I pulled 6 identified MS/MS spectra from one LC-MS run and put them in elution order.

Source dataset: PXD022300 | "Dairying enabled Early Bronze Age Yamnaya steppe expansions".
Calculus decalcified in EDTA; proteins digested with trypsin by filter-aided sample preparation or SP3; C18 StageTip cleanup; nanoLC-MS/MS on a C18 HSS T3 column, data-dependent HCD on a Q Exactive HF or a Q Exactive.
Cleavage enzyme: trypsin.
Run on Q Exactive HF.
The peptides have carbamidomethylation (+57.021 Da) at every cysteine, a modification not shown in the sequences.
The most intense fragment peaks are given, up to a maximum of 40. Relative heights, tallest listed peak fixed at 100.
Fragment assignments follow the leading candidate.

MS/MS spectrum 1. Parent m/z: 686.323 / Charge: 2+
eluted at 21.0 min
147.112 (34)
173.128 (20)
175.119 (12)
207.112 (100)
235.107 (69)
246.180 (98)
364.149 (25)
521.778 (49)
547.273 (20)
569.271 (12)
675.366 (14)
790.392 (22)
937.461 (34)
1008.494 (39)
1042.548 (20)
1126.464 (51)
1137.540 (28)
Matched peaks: 147.11 = y1, 207.11 = a2, 235.11 = b2, 246.18 = y2, 364.15 = b3, 547.27 = y5, 569.27 = y10^2+, 675.37 = y6, 790.39 = y7, 937.46 = y8, 1008.49 = y9, 1126.46 = b10, 1137.54 = y10
Likeliest peptide: AYEAFDKGEDVK (0.99)
Mods: none; Share of listed intensity explained: 84%; Residues whose order the peaks leave open: A1-Y2, G8-D10

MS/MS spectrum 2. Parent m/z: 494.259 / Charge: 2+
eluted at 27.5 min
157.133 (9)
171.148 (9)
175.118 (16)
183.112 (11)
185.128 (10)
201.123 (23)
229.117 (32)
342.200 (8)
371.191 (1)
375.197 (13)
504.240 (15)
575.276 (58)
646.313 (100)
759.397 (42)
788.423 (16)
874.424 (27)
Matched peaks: 157.13 = internal-IA-CO, 175.12 = y1, 185.13 = internal-IA, 201.12 = a2, 229.12 = b2, 342.20 = b3, 371.19 = internal-DIAA, 375.20 = y3, 504.24 = y4, 575.28 = y5, 646.31 = y6, 759.40 = y7, 874.42 = y8
Likeliest peptide: LDIAAEAER (0.98)
Mods: none; Share of listed intensity explained: 91%; Residues whose order the peaks leave open: A7-E8

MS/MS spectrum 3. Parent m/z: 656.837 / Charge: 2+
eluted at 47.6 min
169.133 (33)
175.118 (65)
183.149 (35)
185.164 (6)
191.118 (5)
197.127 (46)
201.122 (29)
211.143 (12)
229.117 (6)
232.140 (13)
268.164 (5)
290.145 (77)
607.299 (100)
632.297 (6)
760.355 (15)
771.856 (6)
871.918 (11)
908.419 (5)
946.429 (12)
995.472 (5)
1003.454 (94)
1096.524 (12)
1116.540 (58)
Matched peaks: 169.13 = a2, 175.12 = y1, 183.15 = internal-PL-CO, 197.13 = b2, 201.12 = internal-LD-CO, 211.14 = internal-PL, 229.12 = internal-LD, 268.16 = internal-PLG, 290.15 = y2, 607.30 = y10^2+, 632.30 = y5, 760.36 = y6, 946.43 = y7, 1003.45 = y8, 1116.54 = y9
Likeliest peptide: VPLGWQNLDDR (0.99)
Mods: none; Share of listed intensity explained: 90%; Residues whose order the peaks leave open: N7-D9

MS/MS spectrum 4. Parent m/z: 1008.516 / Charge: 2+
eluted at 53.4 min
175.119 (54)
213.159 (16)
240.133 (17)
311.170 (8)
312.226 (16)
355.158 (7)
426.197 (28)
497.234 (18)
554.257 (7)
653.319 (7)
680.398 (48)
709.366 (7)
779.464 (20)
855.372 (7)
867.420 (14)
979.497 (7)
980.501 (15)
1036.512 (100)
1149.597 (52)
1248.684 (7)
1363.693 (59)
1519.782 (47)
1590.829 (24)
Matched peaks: 175.12 = y1, 213.16 = internal-VI, 240.13 = internal-PAA, 311.17 = internal-PAAA, 355.16 = b4, 426.20 = b5, 497.23 = b6, 554.26 = b7, 653.32 = b8, 709.37 = y7, 867.42 = b10, 979.50 = y10, 980.50 = b11, 1036.51 = y11, 1149.60 = y12, 1363.69 = y14, 1519.78 = y16, 1590.83 = y17
Likeliest peptide: ADPAAAGVDVIGGNVATYAGAR (0.99)
Mods: none; Share of listed intensity explained: 83%; Residues whose order the peaks leave open: A1-A4, D9-V10, G13-V15, A16-A21

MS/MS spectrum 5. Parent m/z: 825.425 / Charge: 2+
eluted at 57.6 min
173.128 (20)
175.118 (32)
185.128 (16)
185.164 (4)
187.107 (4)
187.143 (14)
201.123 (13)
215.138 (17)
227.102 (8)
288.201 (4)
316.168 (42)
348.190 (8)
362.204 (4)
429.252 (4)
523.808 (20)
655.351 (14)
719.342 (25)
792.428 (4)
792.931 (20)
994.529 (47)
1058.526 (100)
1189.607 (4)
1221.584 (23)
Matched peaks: 175.12 = y1, 185.13 = b2, 227.10 = internal-PE, 316.17 = b3, 429.25 = b4, 655.35 = y6-CH4SO, 719.34 = y6, 994.53 = y9-CH4SO, 1058.53 = y9, 1221.58 = y10
Likeliest peptide: LAMLYPEIPAM(+15.99)QTR (0.90)
Mods: oxidation on M11; Share of listed intensity explained: 70%; Residues whose order the peaks leave open: L1-A2, P6-I8, P9-T13

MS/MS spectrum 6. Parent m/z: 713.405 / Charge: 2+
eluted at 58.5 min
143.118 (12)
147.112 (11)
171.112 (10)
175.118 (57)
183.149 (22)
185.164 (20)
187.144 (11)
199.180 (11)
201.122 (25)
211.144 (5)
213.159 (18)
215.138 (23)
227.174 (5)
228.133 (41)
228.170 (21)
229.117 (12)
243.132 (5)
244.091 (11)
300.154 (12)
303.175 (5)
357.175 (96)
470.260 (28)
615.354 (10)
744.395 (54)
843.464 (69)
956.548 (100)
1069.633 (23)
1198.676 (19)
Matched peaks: 175.12 = y1, 185.16 = internal-LV-CO, 199.18 = internal-IL-CO, 201.12 = internal-VE-CO, 213.16 = internal-LV, 215.14 = internal-EI-CO, 227.17 = internal-IL, 228.13 = b2, 229.12 = internal-VE, 243.13 = internal-EI, 244.09 = internal-NE, 303.18 = y3, 357.18 = b3, 470.26 = b4, 615.35 = y6, 744.40 = y7, 843.46 = y8, 956.55 = y9, 1069.63 = y10, 1198.68 = y11
Likeliest peptide: INEILVEQALAGR (0.99)
Mods: none; Share of listed intensity explained: 86%; Residues whose order the peaks leave open: I1-N2, Q8-L10, A11-G12